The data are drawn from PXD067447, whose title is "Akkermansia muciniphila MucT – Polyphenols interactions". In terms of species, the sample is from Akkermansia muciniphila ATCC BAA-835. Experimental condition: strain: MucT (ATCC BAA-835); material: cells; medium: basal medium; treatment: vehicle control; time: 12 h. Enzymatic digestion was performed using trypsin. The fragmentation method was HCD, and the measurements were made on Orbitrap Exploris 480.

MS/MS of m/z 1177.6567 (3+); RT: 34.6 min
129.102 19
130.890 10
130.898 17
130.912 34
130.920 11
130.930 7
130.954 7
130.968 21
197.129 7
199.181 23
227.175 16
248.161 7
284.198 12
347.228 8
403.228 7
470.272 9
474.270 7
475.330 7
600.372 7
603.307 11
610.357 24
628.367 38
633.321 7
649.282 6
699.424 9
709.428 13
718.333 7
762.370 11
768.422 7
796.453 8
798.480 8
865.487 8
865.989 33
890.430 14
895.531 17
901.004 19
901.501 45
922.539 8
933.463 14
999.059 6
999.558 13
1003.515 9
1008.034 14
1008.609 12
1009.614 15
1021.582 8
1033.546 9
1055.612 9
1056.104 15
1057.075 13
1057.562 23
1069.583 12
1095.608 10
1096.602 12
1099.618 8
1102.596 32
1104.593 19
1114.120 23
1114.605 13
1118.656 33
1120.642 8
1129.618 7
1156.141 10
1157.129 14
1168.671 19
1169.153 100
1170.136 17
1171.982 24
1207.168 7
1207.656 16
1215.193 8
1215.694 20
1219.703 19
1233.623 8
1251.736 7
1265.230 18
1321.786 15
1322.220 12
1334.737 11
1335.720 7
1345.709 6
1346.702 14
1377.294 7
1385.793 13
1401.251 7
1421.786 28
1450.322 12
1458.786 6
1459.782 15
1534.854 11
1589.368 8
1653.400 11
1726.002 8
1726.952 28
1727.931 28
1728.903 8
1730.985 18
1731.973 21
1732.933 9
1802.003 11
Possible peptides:
#1 LLGADYEQLVNSKGKIAPVISDTPVNVSFKVTK [99%]
PTMs: none
Molecular formula: C160H264N40O49
Calculated monoisotopic mass: 3529.9396 Da
Share of listed intensity explained: 36%
Source protein: Beta-hexosaminidase Amuc_2136 (Amuc_2136, B2UPR7)
Residues: 53-85
Neutral mass: 3529.948 Da
Order not fixed by the main ion series: A4-Y6, N11-I16, P18-V19, P24-V25, N26-V27, S28-F29, T32-K33
Identified fragments:
y2: 248.161
y3: 347.228
y4: 475.330
y6: 709.428
y8: 922.539
y10: 1118.656
y11: 1219.703
y11++: 610.357
y12: 1334.737
y13: 1421.786
y14: 1534.854
y16: 1730.985
y16++: 865.989
y17: 1802.003
y17++: 901.501
y23++: 1215.193
b2: 227.175
b3: 284.198
b6: 633.321
b7: 762.370
b8: 890.430
b9: 1003.515
b10: 1102.596
b16++: 865.487
b17++: 901.004
b19++: 999.059
b20++: 1055.612
b23++: 1207.168
y1-H2O: 129.102
a2: 199.181
p-NH3+++: 1171.982
b19++ isotope: 999.558
y23++ isotope: 1215.694
Looks chimeric with: KLVEGTPAVILEAVSKDEANAAK [z=2] - y4 403.228, y5 474.270, b6 628.367, b9 895.531, y9 933.463, b10 1008.609, b13 1321.786, y13 1345.709, y14 1458.786